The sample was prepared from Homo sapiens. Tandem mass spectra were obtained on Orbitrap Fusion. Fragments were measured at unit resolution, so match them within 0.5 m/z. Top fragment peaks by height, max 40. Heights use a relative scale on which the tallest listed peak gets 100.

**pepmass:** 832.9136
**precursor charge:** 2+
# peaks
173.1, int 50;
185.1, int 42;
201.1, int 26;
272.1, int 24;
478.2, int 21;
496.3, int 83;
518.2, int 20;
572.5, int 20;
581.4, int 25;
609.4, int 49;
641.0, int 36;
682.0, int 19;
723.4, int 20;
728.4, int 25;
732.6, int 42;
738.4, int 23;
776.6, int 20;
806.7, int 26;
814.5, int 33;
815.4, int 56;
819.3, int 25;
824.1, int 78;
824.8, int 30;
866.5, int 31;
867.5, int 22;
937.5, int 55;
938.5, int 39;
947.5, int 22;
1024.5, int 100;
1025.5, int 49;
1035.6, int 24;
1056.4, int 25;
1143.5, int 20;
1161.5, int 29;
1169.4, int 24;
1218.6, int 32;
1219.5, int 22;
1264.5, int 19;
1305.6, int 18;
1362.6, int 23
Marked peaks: 185.1 [y(1)], 478.2 [y(4)-18], 496.3 [y(4)], 572.5 [y(10)-18^2], 581.4 [y(10)^2], 609.4 [y(5)], 682.0 [y(13)^2], 723.4 [y(14)-18^2], 728.4 [b(8)], 732.6 [y(14)^2], 738.4 [y(6)], 824.1 [precursor-18^2], 824.8 [precursor-17^2], 866.5 [y(7)], 867.5 [y(7) iso1], 937.5 [y(8)], 938.5 [y(8) iso1], 1024.5 [y(9)], 1025.5 [y(9) iso1], 1056.4 [b(11)], 1161.5 [y(10)], 1169.4 [b(12)], 1218.6 [y(11)], 1219.5 [y(11) iso1], 1305.6 [y(12)], 1362.6 [y(13)]
ID: NSTGSGHSAQELPTIR[Label:13C(6)15N(4)] (confidence 0.99)
Modifications: a heavy SILAC label on R16
Explained intensity: 70%
Bond coverage: 12 of 15
Protein's organism: Homo sapiens
Measured neutral mass: 1663.813 Da